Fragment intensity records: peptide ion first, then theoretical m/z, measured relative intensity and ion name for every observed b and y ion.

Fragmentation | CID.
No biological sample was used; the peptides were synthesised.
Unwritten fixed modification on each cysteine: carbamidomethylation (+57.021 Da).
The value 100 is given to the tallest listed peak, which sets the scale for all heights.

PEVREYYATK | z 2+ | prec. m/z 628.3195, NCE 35
productMz:515.272 rel_int:100.00 ion:y8^2+
productMz:1008.479 rel_int:33.01 ion:b8
productMz:1109.526 rel_int:18.99 ion:b9
productMz:937.441 rel_int:15.00 ion:b7
productMz:611.315 rel_int:12.00 ion:b5
productMz:482.261 rel_int:8.00 ion:y4
productMz:774.367 rel_int:8.00 ion:y6
productMz:248.160 rel_int:7.00 ion:y2
productMz:1029.536 rel_int:6.00 ion:y8
productMz:555.267 rel_int:5.00 ion:b9^2+
productMz:645.324 rel_int:5.00 ion:y5
productMz:319.198 rel_int:4.00 ion:y3
productMz:504.743 rel_int:4.00 ion:b8^2+
productMz:227.103 rel_int:3.00 ion:b2
productMz:469.224 rel_int:3.00 ion:b7^2+
productMz:579.793 rel_int:3.00 ion:y9^2+
productMz:306.161 rel_int:2.00 ion:b5^2+
productMz:326.171 rel_int:1.00 ion:b3
productMz:387.693 rel_int:1.00 ion:b6^2+
productMz:930.468 rel_int:1.00 ion:y7

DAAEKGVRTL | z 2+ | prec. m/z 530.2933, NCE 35
productMz:545.341 rel_int:100.00 ion:y5
productMz:472.780 rel_int:87.99 ion:y9^2+
productMz:673.436 rel_int:58.01 ion:y6
productMz:437.261 rel_int:49.00 ion:y8^2+
productMz:414.222 rel_int:20.00 ion:b8^2+
productMz:802.478 rel_int:20.00 ion:y7
productMz:258.108 rel_int:17.00 ion:b3
productMz:387.151 rel_int:14.00 ion:b4
productMz:389.251 rel_int:13.00 ion:y3
productMz:187.071 rel_int:12.00 ion:b2
productMz:337.221 rel_int:12.00 ion:y6^2+
productMz:464.746 rel_int:12.00 ion:b9^2+
productMz:488.319 rel_int:11.00 ion:y4
productMz:671.336 rel_int:10.00 ion:b7
productMz:401.743 rel_int:9.00 ion:y7^2+
productMz:515.246 rel_int:6.00 ion:b5
productMz:873.515 rel_int:6.00 ion:y8
productMz:572.267 rel_int:4.00 ion:b6
productMz:827.437 rel_int:3.00 ion:b8
productMz:233.150 rel_int:2.00 ion:y2

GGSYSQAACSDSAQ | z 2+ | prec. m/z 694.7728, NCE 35
productMz:667.235 rel_int:100.00 ion:y6
productMz:722.310 rel_int:56.98 ion:b8
productMz:651.273 rel_int:50.00 ion:b7
productMz:809.309 rel_int:49.00 ion:y8
productMz:738.272 rel_int:45.00 ion:y7
productMz:507.205 rel_int:38.99 ion:y5
productMz:882.341 rel_int:38.99 ion:b9
productMz:1242.469 rel_int:35.01 ion:b13
productMz:580.236 rel_int:26.00 ion:b6
productMz:1024.400 rel_int:26.00 ion:y10
productMz:937.368 rel_int:13.00 ion:y9
productMz:1084.400 rel_int:10.00 ion:b11
productMz:1171.432 rel_int:9.00 ion:b12
productMz:969.373 rel_int:8.00 ion:b10
productMz:365.146 rel_int:6.00 ion:b4
productMz:452.178 rel_int:6.00 ion:b5
productMz:420.173 rel_int:5.00 ion:y4
productMz:305.146 rel_int:4.00 ion:y3
productMz:218.114 rel_int:2.00 ion:y2
productMz:1187.463 rel_int:1.00 ion:y11

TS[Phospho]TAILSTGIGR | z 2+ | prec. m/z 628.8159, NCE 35
productMz:703.410 rel_int:100.00 ion:y7
productMz:590.326 rel_int:93.02 ion:y6
productMz:816.494 rel_int:34.01 ion:y8
productMz:503.294 rel_int:31.01 ion:y5
productMz:402.246 rel_int:26.00 ion:y4
productMz:554.222 rel_int:24.00 ion:b5
productMz:232.140 rel_int:17.00 ion:y2
productMz:441.138 rel_int:13.00 ion:b4
productMz:887.531 rel_int:10.00 ion:y9
productMz:578.292 rel_int:8.00 ion:y11^2+
productMz:345.224 rel_int:7.00 ion:y3
productMz:667.306 rel_int:6.00 ion:b6
productMz:988.579 rel_int:4.00 ion:y10
productMz:269.053 rel_int:3.00 ion:b2
productMz:494.793 rel_int:3.00 ion:y10^2+
productMz:1082.513 rel_int:3.00 ion:b11
productMz:352.208 rel_int:2.00 ion:y7^2+
productMz:370.101 rel_int:2.00 ion:b3
productMz:408.751 rel_int:2.00 ion:y8^2+
productMz:855.386 rel_int:2.00 ion:b8
productMz:1025.491 rel_int:2.00 ion:b10
productMz:754.338 rel_int:1.00 ion:b7

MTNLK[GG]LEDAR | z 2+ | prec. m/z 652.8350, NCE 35
productMz:603.310 rel_int:100.00 ion:y5
productMz:845.448 rel_int:56.01 ion:y6
productMz:536.791 rel_int:46.00 ion:y8^2+
productMz:246.156 rel_int:42.99 ion:y2
productMz:587.315 rel_int:33.01 ion:y9^2+
productMz:1059.514 rel_int:33.01 ion:b8
productMz:490.226 rel_int:32.01 ion:y4
productMz:702.360 rel_int:29.00 ion:b5
productMz:460.222 rel_int:26.00 ion:b4
productMz:815.444 rel_int:22.00 ion:b6
productMz:944.487 rel_int:18.01 ion:b7
productMz:361.183 rel_int:17.00 ion:y3
productMz:472.747 rel_int:13.00 ion:b7^2+
productMz:958.532 rel_int:13.00 ion:y7
productMz:1072.575 rel_int:13.00 ion:y8
productMz:347.138 rel_int:11.00 ion:b3
productMz:479.769 rel_int:11.00 ion:y7^2+
productMz:565.779 rel_int:10.00 ion:b9^2+
productMz:1130.551 rel_int:10.00 ion:b9
productMz:423.227 rel_int:5.00 ion:y6^2+
productMz:233.095 rel_int:4.00 ion:b2
productMz:530.261 rel_int:3.00 ion:b8^2+
productMz:408.226 rel_int:2.00 ion:b6^2+
productMz:302.158 rel_int:1.00 ion:y5^2+

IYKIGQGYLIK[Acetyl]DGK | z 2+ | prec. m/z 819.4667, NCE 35
productMz:681.393 rel_int:100.00 ion:y12^2+
productMz:1120.600 rel_int:60.99 ion:y10
productMz:518.334 rel_int:47.00 ion:b4
productMz:518.795 rel_int:32.01 ion:b9^2+
productMz:489.267 rel_int:30.00 ion:y4
productMz:1233.684 rel_int:30.00 ion:y11
productMz:935.520 rel_int:26.00 ion:y8
productMz:602.351 rel_int:16.00 ion:y5
productMz:703.414 rel_int:16.00 ion:b6
productMz:715.435 rel_int:14.00 ion:y6
productMz:405.250 rel_int:12.00 ion:b3
productMz:575.355 rel_int:10.00 ion:b5
productMz:1149.667 rel_int:10.00 ion:b10
productMz:319.161 rel_int:9.00 ion:y3
productMz:1063.578 rel_int:9.00 ion:y9
productMz:1036.583 rel_int:8.00 ion:b9
productMz:878.498 rel_int:7.00 ion:y7
productMz:1434.799 rel_int:7.00 ion:b12
productMz:760.435 rel_int:6.00 ion:b7
productMz:923.499 rel_int:6.00 ion:b8
productMz:717.903 rel_int:4.00 ion:b12^2+
productMz:762.925 rel_int:4.00 ion:y13^2+
productMz:277.155 rel_int:3.00 ion:b2
productMz:1319.772 rel_int:3.00 ion:b11
productMz:462.253 rel_int:2.00 ion:b8^2+
productMz:617.346 rel_int:2.00 ion:y11^2+
productMz:1361.779 rel_int:2.00 ion:y12
productMz:560.803 rel_int:1.00 ion:y10^2+
productMz:746.414 rel_int:1.00 ion:b13^2+

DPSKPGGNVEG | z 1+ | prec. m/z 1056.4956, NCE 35
productMz:941.469 rel_int:100.00 ion:y10
productMz:629.289 rel_int:28.00 ion:y7
productMz:844.416 rel_int:15.00 ion:y9
productMz:757.384 rel_int:9.00 ion:y8
productMz:981.464 rel_int:6.00 ion:b10
productMz:852.421 rel_int:4.00 ion:b9

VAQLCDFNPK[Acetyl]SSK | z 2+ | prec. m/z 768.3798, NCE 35
productMz:1124.504 rel_int:100.00 ion:y9
productMz:588.335 rel_int:73.00 ion:y5
productMz:964.473 rel_int:62.99 ion:y8
productMz:702.378 rel_int:52.98 ion:y6
productMz:1237.588 rel_int:52.98 ion:y10
productMz:683.327 rel_int:46.00 ion:y11^2+
productMz:948.424 rel_int:33.01 ion:b8
productMz:849.446 rel_int:29.00 ion:y7
productMz:1215.583 rel_int:25.00 ion:b10
productMz:834.381 rel_int:22.00 ion:b7
productMz:299.171 rel_int:20.00 ion:b3
productMz:687.313 rel_int:15.00 ion:b6
productMz:572.286 rel_int:14.00 ion:b5
productMz:321.177 rel_int:13.00 ion:y3
productMz:412.255 rel_int:13.00 ion:b4
productMz:718.846 rel_int:12.00 ion:y12^2+
productMz:1302.615 rel_int:10.00 ion:b11
productMz:562.756 rel_int:5.00 ion:y9^2+
productMz:619.298 rel_int:5.00 ion:y10^2+
productMz:1389.647 rel_int:5.00 ion:b12
productMz:234.145 rel_int:3.00 ion:y2
productMz:491.282 rel_int:3.00 ion:y4
productMz:651.811 rel_int:2.00 ion:b11^2+
productMz:1365.647 rel_int:2.00 ion:y11
productMz:1045.477 rel_int:1.00 ion:b9

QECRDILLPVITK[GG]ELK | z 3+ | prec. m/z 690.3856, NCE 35
productMz:521.319 rel_int:100.00 ion:y8^2+
productMz:1041.630 rel_int:68.02 ion:y8
productMz:1028.519 rel_int:50.98 ion:b8
productMz:915.435 rel_int:45.00 ion:b7
productMz:458.221 rel_int:26.00 ion:b7^2+
productMz:514.763 rel_int:25.00 ion:b8^2+
productMz:845.509 rel_int:24.00 ion:y6
productMz:732.425 rel_int:17.00 ion:y5
productMz:612.824 rel_int:15.00 ion:b10^2+
productMz:577.861 rel_int:14.00 ion:y9^2+
productMz:631.377 rel_int:10.00 ion:y4
productMz:669.366 rel_int:10.00 ion:b11^2+
productMz:905.480 rel_int:10.00 ion:b14^2+
productMz:563.290 rel_int:9.00 ion:b9^2+
productMz:962.022 rel_int:9.00 ion:b15^2+
productMz:802.351 rel_int:7.00 ion:b6
productMz:401.679 rel_int:6.00 ion:b6^2+
productMz:906.524 rel_int:6.00 ion:y14^2+
productMz:944.578 rel_int:6.00 ion:y7
productMz:634.403 rel_int:5.00 ion:y10^2+
productMz:260.197 rel_int:4.00 ion:y2
productMz:389.239 rel_int:3.00 ion:y3
productMz:840.959 rel_int:3.00 ion:b13^2+
productMz:1154.714 rel_int:3.00 ion:y9
productMz:423.258 rel_int:2.00 ion:y6^2+
productMz:574.240 rel_int:2.00 ion:b4
productMz:971.046 rel_int:2.00 ion:y15^2+
productMz:316.192 rel_int:1.00 ion:y4^2+
productMz:345.137 rel_int:1.00 ion:b5^2+
productMz:472.792 rel_int:1.00 ion:y7^2+
productMz:719.890 rel_int:1.00 ion:b12^2+
productMz:748.458 rel_int:1.00 ion:y12^2+
productMz:1224.641 rel_int:1.00 ion:b10

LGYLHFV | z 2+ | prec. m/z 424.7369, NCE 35
productMz:678.361 rel_int:100.00 ion:y5
productMz:735.382 rel_int:85.99 ion:y6
productMz:515.298 rel_int:37.01 ion:y4
productMz:171.113 rel_int:32.01 ion:b2
productMz:402.214 rel_int:28.00 ion:y3
productMz:339.684 rel_int:27.00 ion:y5^2+
productMz:334.176 rel_int:16.00 ion:b3
productMz:366.197 rel_int:13.00 ion:b6^2+
productMz:265.155 rel_int:12.00 ion:y2
productMz:584.319 rel_int:12.00 ion:b5
productMz:731.388 rel_int:8.00 ion:b6
productMz:368.195 rel_int:2.00 ion:y6^2+
productMz:447.260 rel_int:2.00 ion:b4

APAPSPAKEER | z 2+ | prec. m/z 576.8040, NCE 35
productMz:457.241 rel_int:100.00 ion:y8^2+
productMz:492.759 rel_int:66.99 ion:y9^2+
productMz:913.474 rel_int:60.01 ion:y8
productMz:304.162 rel_int:56.98 ion:y2
productMz:541.285 rel_int:49.00 ion:y10^2+
productMz:849.446 rel_int:35.01 ion:b9
productMz:729.389 rel_int:24.00 ion:y6
productMz:984.511 rel_int:18.01 ion:y9
productMz:365.198 rel_int:17.00 ion:y6^2+
productMz:240.134 rel_int:13.00 ion:b3
productMz:816.421 rel_int:9.00 ion:y7
productMz:978.489 rel_int:9.00 ion:b10
productMz:408.714 rel_int:6.00 ion:y7^2+
productMz:561.299 rel_int:6.00 ion:y4
productMz:169.097 rel_int:5.00 ion:b2
productMz:175.119 rel_int:5.00 ion:y1
productMz:424.219 rel_int:4.00 ion:b5
productMz:433.204 rel_int:3.00 ion:y3
productMz:489.748 rel_int:2.00 ion:b10^2+
productMz:592.309 rel_int:2.00 ion:b7
productMz:720.404 rel_int:2.00 ion:b8
productMz:425.227 rel_int:1.00 ion:b9^2+
productMz:632.336 rel_int:1.00 ion:y5

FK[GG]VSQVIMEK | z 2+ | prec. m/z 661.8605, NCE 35
productMz:933.507 rel_int:100.00 ion:y8
productMz:834.439 rel_int:62.01 ion:y7
productMz:390.214 rel_int:29.00 ion:b2
productMz:489.282 rel_int:29.00 ion:b3
productMz:407.196 rel_int:21.00 ion:y3
productMz:520.280 rel_int:18.99 ion:y4
productMz:916.525 rel_int:18.01 ion:b7
productMz:588.808 rel_int:16.00 ion:b9^2+
productMz:619.348 rel_int:13.00 ion:y5
productMz:1176.608 rel_int:9.00 ion:b9
productMz:276.155 rel_int:8.00 ion:y2
productMz:747.407 rel_int:8.00 ion:y6
productMz:803.441 rel_int:8.00 ion:b6
productMz:1047.566 rel_int:8.00 ion:b8
productMz:576.314 rel_int:5.00 ion:b4
productMz:704.373 rel_int:5.00 ion:b5
productMz:374.207 rel_int:4.00 ion:y6^2+
productMz:524.286 rel_int:2.00 ion:b8^2+
productMz:402.224 rel_int:1.00 ion:b6^2+
productMz:458.766 rel_int:1.00 ion:b7^2+